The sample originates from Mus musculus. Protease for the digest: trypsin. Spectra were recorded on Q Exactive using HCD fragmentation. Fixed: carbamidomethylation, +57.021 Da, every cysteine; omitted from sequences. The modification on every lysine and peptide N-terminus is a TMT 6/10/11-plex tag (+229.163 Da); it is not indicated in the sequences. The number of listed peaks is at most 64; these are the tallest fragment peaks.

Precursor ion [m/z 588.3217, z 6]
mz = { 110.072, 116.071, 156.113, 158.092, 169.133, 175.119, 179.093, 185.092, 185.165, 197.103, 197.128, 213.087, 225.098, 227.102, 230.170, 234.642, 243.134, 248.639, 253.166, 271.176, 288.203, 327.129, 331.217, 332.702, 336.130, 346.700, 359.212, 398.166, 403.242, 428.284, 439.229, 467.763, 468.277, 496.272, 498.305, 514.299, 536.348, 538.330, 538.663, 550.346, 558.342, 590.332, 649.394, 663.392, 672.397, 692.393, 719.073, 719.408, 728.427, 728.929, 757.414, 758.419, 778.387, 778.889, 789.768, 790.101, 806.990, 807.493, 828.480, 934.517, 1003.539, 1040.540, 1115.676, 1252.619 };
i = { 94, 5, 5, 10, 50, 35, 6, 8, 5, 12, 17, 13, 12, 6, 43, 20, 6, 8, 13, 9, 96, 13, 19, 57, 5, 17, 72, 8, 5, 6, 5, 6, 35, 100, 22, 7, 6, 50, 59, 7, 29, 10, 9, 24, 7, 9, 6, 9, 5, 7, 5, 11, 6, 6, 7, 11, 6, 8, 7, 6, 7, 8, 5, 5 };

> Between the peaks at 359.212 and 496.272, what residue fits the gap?
Difference 137.060, in line with histidine (H) (residue mass 137.059).

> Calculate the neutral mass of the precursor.
3523.887 Da = 6 × (m/z − 1.00728).

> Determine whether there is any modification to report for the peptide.
Negative.

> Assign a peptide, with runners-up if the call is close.
  EHPVIESHPDNALEDLRLDKPFPELR	0.99

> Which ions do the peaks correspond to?
m/z 110.072: imm H
m/z 158.092: y1-NH3+
m/z 169.133: internal PV-CO
m/z 175.119: y1+
m/z 185.092: internal PD-CO
m/z 197.103: internal SH-CO
m/z 197.128: internal PV
m/z 213.087: internal PD
m/z 225.098: internal SH
m/z 227.102: internal PE
m/z 230.170: tag ion
m/z 243.134: internal IE
m/z 248.639: b2++
m/z 271.176: y2-NH3+
m/z 288.203: y2+
m/z 327.129: internal PDN
m/z 331.217: a1+
m/z 346.700: b4++
m/z 359.212: b1+
m/z 398.166: internal PDNA
m/z 403.242: b5++
m/z 467.763: b6++
m/z 468.277: a2+
m/z 496.272: b2+
m/z 498.305: internal DLRL
m/z 514.299: y4+
m/z 538.330: y11+++
m/z 538.663: y11+++ 13C
m/z 558.342: y7++
m/z 663.392: y9-H2O++
m/z 672.397: y9++
m/z 692.393: b4+
m/z 719.073: y16+++
m/z 719.408: y16+++ 13C
m/z 757.414: y17+++
m/z 758.419: y6+
m/z 778.387: b12++
m/z 778.889: b12++ 13C
m/z 789.768: y18+++
m/z 790.101: y18+++ 13C
m/z 806.990: y11++
m/z 807.493: y11++ 13C
m/z 934.517: b6+
m/z 1003.539: b7-H2O+
m/z 1115.676: y7+

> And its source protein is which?
NEDD8-activating enzyme E1 regulatory subunit (Nae1, Q8VBW6), residues 168 to 193.